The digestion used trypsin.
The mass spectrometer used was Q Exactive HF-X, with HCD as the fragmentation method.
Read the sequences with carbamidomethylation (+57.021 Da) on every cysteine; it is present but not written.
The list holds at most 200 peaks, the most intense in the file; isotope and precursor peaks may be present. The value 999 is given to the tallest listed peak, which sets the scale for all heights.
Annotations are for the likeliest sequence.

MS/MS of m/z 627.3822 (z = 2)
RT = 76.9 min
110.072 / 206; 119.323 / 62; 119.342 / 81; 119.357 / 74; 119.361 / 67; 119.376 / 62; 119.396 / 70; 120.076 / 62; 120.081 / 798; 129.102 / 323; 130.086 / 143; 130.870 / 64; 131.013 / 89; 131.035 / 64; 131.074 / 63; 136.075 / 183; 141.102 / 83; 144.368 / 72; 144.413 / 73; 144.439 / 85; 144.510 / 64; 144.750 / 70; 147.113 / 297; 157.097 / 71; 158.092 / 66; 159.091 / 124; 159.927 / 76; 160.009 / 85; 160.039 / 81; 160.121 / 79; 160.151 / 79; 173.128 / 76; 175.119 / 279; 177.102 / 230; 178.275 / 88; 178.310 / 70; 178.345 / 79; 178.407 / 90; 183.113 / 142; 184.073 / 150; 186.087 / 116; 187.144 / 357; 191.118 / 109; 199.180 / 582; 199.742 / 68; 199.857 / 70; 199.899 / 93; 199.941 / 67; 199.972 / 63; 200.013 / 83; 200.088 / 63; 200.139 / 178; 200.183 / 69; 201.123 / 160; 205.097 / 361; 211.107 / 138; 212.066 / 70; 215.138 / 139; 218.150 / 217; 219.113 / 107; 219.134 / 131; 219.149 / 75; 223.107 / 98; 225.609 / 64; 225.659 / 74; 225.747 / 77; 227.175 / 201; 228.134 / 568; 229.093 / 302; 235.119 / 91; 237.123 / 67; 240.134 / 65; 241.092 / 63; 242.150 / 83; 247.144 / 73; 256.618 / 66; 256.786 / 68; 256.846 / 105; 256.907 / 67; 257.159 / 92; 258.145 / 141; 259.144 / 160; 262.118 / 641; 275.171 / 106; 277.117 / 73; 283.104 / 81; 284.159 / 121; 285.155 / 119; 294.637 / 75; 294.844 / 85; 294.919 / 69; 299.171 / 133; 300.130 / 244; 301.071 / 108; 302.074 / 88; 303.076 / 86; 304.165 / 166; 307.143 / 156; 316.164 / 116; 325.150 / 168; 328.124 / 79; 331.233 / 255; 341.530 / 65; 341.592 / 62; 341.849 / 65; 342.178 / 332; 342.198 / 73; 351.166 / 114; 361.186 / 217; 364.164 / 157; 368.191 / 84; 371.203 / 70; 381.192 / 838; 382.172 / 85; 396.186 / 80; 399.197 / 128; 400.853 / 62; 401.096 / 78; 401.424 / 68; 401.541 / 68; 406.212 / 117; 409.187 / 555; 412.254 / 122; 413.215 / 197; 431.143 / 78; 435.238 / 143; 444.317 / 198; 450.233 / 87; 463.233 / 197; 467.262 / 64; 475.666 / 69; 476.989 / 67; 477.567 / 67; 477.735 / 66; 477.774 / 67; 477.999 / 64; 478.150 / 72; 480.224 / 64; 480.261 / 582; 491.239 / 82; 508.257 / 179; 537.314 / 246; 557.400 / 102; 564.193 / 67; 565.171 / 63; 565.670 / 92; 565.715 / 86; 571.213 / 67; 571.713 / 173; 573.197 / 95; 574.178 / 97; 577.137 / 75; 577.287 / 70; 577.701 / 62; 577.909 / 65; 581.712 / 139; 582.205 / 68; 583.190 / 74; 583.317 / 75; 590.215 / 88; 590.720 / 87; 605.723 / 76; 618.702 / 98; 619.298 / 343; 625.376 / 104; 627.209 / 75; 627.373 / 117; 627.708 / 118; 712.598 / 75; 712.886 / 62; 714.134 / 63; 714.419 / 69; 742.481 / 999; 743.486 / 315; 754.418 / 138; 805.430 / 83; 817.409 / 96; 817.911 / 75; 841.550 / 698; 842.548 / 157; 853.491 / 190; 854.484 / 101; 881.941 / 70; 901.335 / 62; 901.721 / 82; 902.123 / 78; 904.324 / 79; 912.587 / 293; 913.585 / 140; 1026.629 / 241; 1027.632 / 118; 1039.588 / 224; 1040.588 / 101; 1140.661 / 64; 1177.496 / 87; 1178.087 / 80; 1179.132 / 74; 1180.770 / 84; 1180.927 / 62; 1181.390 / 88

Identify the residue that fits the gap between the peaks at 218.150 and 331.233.
Spacing 113.083 -> leucine or isoleucine (L/I), residue mass 113.084.

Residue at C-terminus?
It is lysine (K).

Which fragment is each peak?
742.481 is y7+; 841.550 is y8+; 228.134 is b2+; 342.178 is b3+; 129.102 is y1-H2O+; 743.486 is y7+ M+1; 147.113 is y1+; 912.587 is y9+; 331.233 is y3+; 300.130 is internal NNA; 1026.629 is y10+; 218.150 is y2+; 444.317 is y4+; 413.215 is b4+; 200.139 is a2+; 325.150 is b3-NH3+; 201.123 is y2-NH3+; 842.548 is y8+ M+1; 130.086 is y1-NH3+; 913.585 is y9+ M+1; 211.107 is b2-NH3+; 299.171 is internal GQI; 399.197 is internal NNAV; 412.254 is internal GQIL; 285.155 is internal NAV; 1027.632 is y10+ M+1; 557.400 is y5+; 396.186 is b4-NH3+

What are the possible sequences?
  INNAVGQILLAK (confidence 99%)
Likely co-fragmented peptide: TLSVVEHLISR/2 at m/z 627.36, with 175.119 is y1+; 215.138 is b2+; 625.376 is y5+; 754.418 is y6+; 853.491 is y7+; 1039.588 is y9+